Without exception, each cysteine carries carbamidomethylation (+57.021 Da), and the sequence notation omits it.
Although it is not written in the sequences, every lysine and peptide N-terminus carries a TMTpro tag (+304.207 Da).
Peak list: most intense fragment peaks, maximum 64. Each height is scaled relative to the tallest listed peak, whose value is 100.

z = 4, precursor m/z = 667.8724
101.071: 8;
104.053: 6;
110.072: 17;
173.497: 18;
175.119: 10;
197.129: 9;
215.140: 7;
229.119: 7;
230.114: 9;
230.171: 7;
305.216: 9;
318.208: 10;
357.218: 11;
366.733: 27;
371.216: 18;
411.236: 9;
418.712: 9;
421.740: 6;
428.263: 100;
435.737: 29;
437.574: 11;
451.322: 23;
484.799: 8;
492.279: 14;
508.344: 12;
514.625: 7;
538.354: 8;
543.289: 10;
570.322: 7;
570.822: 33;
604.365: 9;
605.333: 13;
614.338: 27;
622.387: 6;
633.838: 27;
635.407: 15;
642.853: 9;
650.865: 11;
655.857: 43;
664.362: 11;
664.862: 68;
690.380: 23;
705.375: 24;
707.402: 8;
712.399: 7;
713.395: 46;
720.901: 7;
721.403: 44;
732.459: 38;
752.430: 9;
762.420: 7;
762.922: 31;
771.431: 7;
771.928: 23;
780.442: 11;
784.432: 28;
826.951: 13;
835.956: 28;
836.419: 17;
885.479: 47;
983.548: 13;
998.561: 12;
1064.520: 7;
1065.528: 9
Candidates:
* KACGDSTLTQITAGLDPVGR - 99%
Mods: only the fixed ones | Bonds covered: 13 of 19 | Source protein: Guanine nucleotide-binding protein G(I)/G(S)/G(T) subunit beta-2 (Gnb2, P62880) | Protein positions: 23-42 | Observed mass: 2667.460 Da
Annotation: y1 +R at 175.119 | y4 +PVG at 428.263 | y5 +D at 543.289 | y7 +GL at 713.395 | y8 +A at 784.432 | y9 +T at 885.479 | y10 +I at 998.561 | b3^2 +KAC at 484.799 | b5^2 +GD at 570.822 | b6^2 +S at 614.338 | b7^2 +T at 664.862 | b8^2 +L at 721.403 | b9^2 +T at 771.928 | b10^2 +Q at 835.956 | y4-NH3 at 411.236 | b6-H2O^2 at 605.333 | b7-H2O^2 at 655.857 | b8-H2O^2 at 712.399 | b9-H2O^2 at 762.922 | b10-H2O^2 at 826.951 | internal PV at 197.129 | internal TL at 215.140 | internal LD at 229.119 | internal TQ at 230.114 | immonium Q at 101.071 | tag ion at 305.216
Another precursor seems to contribute: LEGHELPADLPPHLIPPSK/4 at m/z 667.89, with y1 at 451.322 | y2 at 538.354 | b3 at 604.365 | y3 at 635.407 | y4 at 732.459 | b6 at 983.548

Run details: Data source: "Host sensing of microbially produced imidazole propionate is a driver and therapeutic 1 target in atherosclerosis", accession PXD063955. Species: Mus musculus. Protease for the digest: trypsin. Which instrument and fragmentation? Orbitrap Fusion and HCD.